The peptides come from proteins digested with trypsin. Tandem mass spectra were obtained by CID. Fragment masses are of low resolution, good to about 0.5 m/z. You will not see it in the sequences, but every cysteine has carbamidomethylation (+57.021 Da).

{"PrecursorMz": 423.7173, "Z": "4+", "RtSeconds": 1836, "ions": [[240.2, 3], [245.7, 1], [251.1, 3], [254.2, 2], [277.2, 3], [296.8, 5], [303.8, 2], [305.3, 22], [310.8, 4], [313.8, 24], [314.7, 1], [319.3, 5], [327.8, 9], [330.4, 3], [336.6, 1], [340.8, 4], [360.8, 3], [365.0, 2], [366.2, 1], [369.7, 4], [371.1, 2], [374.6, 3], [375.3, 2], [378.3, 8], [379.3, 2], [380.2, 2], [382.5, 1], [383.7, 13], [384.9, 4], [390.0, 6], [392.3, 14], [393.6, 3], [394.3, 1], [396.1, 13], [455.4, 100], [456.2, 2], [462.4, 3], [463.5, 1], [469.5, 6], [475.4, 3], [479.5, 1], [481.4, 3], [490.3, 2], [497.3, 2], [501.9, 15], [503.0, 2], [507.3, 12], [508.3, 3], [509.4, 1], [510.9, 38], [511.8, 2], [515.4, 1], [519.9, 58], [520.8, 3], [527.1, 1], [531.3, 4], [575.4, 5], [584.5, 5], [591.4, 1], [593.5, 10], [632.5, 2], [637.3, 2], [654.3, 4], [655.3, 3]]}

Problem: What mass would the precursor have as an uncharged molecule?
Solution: By the relation M = (m/z − 1.00728) × 4, M is 1690.840 Da.

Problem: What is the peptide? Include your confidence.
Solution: LHQQFESYKEQVR, probability 0.99

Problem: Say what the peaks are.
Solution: b2+ (251.1), b5++ (327.8), b6++ (392.3), y9+++ (396.1), y7++ (455.4), b4+ (507.3), b4+ 13C (508.3), y8-H2O++ (510.9), y8++ (519.9), y4+ (531.3), y9++ (593.5), b5+ (654.3)